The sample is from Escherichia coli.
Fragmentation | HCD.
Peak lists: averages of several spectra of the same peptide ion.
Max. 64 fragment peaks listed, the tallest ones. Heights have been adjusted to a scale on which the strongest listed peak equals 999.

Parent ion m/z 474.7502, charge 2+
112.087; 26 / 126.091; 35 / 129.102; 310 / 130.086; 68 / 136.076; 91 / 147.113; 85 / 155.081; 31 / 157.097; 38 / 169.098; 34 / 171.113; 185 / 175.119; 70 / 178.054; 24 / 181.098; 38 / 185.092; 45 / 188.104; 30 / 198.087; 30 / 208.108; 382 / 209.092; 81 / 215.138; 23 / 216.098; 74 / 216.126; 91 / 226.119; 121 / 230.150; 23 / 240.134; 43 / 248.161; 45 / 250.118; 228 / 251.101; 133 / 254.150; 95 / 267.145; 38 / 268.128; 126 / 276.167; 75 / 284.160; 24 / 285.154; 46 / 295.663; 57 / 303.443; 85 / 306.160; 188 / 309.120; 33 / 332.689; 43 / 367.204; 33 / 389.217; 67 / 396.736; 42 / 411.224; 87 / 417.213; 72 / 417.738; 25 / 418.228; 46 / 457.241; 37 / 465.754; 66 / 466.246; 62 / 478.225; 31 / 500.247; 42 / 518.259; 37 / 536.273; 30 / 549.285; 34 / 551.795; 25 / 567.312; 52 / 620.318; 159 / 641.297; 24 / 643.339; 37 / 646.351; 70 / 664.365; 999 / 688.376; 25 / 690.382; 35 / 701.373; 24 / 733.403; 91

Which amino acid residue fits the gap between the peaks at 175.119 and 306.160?
Here the gap is 131.041, a match for methionine (M) with its residue mass of 131.040.

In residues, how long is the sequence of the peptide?
It contains 8 residues.

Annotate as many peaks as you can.
175.119 y1 +R, 306.160 y2 +M, 549.285 y4 +KD, 620.318 y5 +A, 733.403 y6 +I, 367.204 y6++, 216.098 b2 +NT, 643.339 b6, 198.087 b2-H2O, 188.104 a2, 465.754 precursor-H2O++, 466.246 precursor-NH3++, 112.087 imm(R-NH3)

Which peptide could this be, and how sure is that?
NTIAKDMR [high, 99%]

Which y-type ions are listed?
y1, y2, y4, y5 and y6.

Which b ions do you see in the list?
b2 and b6.

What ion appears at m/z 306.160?
m/z 306.160 is assigned as y2, that is, the last 2 residues (MR), charge 1+.